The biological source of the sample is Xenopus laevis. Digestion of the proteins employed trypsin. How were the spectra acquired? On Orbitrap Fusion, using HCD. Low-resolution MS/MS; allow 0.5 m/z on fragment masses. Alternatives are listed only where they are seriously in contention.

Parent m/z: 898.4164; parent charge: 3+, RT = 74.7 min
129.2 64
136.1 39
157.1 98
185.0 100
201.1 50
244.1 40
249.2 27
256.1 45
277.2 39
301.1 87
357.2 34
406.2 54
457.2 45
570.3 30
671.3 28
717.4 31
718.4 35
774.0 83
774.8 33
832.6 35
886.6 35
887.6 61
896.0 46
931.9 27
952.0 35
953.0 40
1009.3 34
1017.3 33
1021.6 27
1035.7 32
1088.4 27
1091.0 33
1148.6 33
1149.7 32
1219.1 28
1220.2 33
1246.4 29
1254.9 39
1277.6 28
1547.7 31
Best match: ALAEEFEIQ(deam)DGPDENGEMFLRPGK - toss-up, 50% or ALAEEFEIQDGPDEN(deam)GEMFLRPGK - long shot, 35%
Precursor neutral mass: 2692.227 Da
Annotated peaks, assuming the first:
129.2 64 ?
136.1 39 ?
157.1 98 a2
185.0 100 b2
201.1 50 ?
244.1 40 ?
249.2 27 ?
256.1 45 b3
277.2 39 ?
301.1 87 y3
357.2 34 ?
406.2 54 ?
457.2 45 y4
570.3 30 y5
671.3 28 ?
717.4 31 y6
718.4 35 ?
774.0 83 y14(2+)
774.8 33 ?
832.6 35 ?
886.6 35 ?
887.6 61 ?
896.0 46 y16(2+)
931.9 27 ?
952.0 35 ?
953.0 40 ?
1009.3 34 ?
1017.3 33 y18(2+)
1021.6 27 ?
1035.7 32 ?
1088.4 27 ?
1091.0 33 ?
1148.6 33 y10
1149.7 32 ?
1219.1 28 y21(2+)
1220.2 33 ?
1246.4 29 y22-H2O(2+) or y22-NH3(2+)
1254.9 39 y22(2+)
1277.6 28 y11
1547.7 31 ?